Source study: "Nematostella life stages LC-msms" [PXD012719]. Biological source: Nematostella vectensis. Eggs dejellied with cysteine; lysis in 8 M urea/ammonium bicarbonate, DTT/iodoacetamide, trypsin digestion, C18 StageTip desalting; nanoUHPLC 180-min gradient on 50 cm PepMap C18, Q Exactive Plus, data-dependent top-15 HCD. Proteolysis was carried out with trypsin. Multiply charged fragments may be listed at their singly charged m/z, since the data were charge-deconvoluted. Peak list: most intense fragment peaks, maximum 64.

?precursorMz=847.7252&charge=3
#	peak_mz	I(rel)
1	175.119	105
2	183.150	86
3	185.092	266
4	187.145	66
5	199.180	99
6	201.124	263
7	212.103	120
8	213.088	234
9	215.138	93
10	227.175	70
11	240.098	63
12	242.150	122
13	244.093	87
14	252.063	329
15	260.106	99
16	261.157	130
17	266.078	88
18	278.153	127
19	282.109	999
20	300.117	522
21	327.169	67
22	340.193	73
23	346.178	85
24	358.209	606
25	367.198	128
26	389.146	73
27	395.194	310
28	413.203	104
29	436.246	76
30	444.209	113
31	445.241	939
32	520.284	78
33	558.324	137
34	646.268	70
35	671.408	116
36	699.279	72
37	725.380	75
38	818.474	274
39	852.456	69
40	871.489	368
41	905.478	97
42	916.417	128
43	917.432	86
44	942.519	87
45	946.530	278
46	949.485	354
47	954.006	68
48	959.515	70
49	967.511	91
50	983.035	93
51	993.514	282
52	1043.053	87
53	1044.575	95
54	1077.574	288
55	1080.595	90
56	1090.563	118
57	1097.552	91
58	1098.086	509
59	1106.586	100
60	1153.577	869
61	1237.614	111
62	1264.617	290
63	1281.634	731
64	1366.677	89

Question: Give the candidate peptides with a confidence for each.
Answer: SLQDMQNVMQEC[Carbamidomethyl]MQFLLSPNK
P(correct): 99%

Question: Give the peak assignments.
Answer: 201.124 b2, 261.157 y2, 358.209 y3, 444.209 b4, 445.241 y4, 558.324 y5, 671.408 y6, 818.474 y7, 916.417 b8, 946.530 y8, 1077.574 y9, 1237.614 y10